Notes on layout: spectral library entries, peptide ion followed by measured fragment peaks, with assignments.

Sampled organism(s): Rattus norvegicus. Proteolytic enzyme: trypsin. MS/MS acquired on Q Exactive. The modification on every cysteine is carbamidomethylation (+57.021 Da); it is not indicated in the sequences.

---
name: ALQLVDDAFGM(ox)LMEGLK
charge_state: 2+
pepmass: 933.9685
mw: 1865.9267
mzs: [120.080, 129.103, 136.075, 147.113, 157.133, 171.076, 185.129, 214.154, 217.134, 235.073, 235.145, 242.149, 244.091, 244.164, 245.129, 313.187, 317.216, 334.137, 358.213, 380.125, 398.135, 426.270, 446.258, 577.296, 626.427, 830.433, 894.437, 1111.662, 1278.597, 1342.586, 1343.613, 1377.654, 1378.674, 1441.653, 1442.692, 1469.896]
intensities: [13, 14, 38, 19, 28, 9, 23, 8, 15, 39, 10, 25, 11, 30, 15, 100, 11, 16, 11, 8, 42, 23, 13, 12, 10, 14, 12, 13, 19, 13, 13, 8, 9, 11, 12, 12]
label: ["immonium F", "y1-H2O", null, "y1", "a2", null, "b2", "internal-LQ-CO", "internal-LM-CO", null, null, "internal-LQ", null, null, "internal-LM", "b3", "y3", "internal-DAF", null, null, null, "b4", "y4", "y5", null, null, "y8", null, "y12-CH4SO", "y12", null, "y13-CH4SO", null, "y13", null, null]
Confidence: highly likely

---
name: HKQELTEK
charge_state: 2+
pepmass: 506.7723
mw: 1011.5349
mzs: [129.102, 130.086, 138.066, 147.113, 175.118, 231.096, 240.135, 248.150, 258.108, 258.144, 266.160, 276.156, 371.194, 376.211, 377.201, 394.223, 418.991, 420.001, 490.284, 523.261, 600.334, 618.340, 619.333, 636.345, 719.381, 729.369, 730.360, 737.395, 747.392, 748.382, 848.429, 866.435, 867.428, 875.486]
intensities: [100, 40, 7, 59, 12, 6, 12, 18, 4, 32, 30, 25, 5, 6, 23, 6, 5, 4, 16, 13, 4, 5, 15, 5, 7, 20, 25, 12, 54, 6, 4, 7, 4, 51]
label: ["y1-H2O", "y1-NH3", null, "y1", null, "internal-TE", null, "b2-H2O", "internal-QE", "y2-H2O", "b2", "y2", "internal-QEL", "b3-H2O", "y3", "b3", null, null, "y4", "b4", null, "b5-H2O", "y5", "b5", "b6-H2O", "y6-H2O", "y6-NH3", "b6", "y6", null, "b7-H2O", "b7", null, "y7"]
Confidence: almost certain

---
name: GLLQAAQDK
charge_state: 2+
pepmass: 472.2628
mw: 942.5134
mzs: [120.080, 129.102, 130.086, 131.117, 136.076, 143.118, 147.113, 171.112, 173.128, 175.118, 185.165, 199.180, 200.103, 219.149, 225.122, 226.119, 242.149, 244.092, 244.167, 262.140, 271.139, 284.198, 303.205, 313.185, 315.131, 372.188, 373.169, 386.165, 390.200, 461.238, 532.267, 642.323, 643.301, 660.332, 688.415, 698.309, 730.416, 773.407, 774.430]
intensities: [45, 42, 20, 18, 13, 100, 33, 44, 8, 17, 19, 9, 18, 8, 7, 9, 32, 10, 7, 36, 16, 10, 7, 13, 7, 15, 23, 8, 20, 41, 100, 17, 65, 43, 11, 12, 7, 38, 12]
label: [null, "y1-H2O", "y1-NH3", null, null, "a2", "y1", "b2", null, null, null, null, "internal-QA", null, null, null, "internal-LQ", "internal-QD", null, "y2", "internal-QAA", "b3", null, "internal-LQA", "internal-AQD", "y3-H2O", "y3-NH3", "internal-AAQD", "y3", "y4", "y5", "y6-H2O", "y6-NH3", "y6", null, null, null, "y7", null]
Confidence: almost certain